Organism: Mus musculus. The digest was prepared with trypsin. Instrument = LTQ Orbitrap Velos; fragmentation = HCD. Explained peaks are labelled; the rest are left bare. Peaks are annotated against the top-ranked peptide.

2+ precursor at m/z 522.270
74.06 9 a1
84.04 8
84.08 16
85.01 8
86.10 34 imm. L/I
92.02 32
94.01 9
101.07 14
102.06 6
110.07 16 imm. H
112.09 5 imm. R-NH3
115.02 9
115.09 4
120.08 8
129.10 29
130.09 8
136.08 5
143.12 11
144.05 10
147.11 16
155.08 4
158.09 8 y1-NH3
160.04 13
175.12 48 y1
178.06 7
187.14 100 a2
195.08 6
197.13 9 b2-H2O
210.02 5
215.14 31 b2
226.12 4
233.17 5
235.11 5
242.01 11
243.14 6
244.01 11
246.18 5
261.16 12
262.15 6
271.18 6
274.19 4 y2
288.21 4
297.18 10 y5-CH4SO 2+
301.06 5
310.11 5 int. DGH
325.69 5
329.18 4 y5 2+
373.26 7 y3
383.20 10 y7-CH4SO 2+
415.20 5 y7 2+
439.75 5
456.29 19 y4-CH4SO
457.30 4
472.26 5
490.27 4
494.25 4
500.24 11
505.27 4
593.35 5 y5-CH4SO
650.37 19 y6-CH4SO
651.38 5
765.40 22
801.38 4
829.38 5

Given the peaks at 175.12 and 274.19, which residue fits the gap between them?
The separation is 99.07, consistent with valine (V) at residue mass 99.07.

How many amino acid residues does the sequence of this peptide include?
Residue count: 9.

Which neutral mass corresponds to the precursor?
By the relation M = (m/z − 1.00728) × 2, M is 1042.525 Da.

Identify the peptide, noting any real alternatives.
1) TLDGHM[Oxidation]VVR | 0.99

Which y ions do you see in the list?
y1, y2, y3, y5 and y7.

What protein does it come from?
Neural cell adhesion molecule 1 (Ncam1, P13595), residues 355 to 363.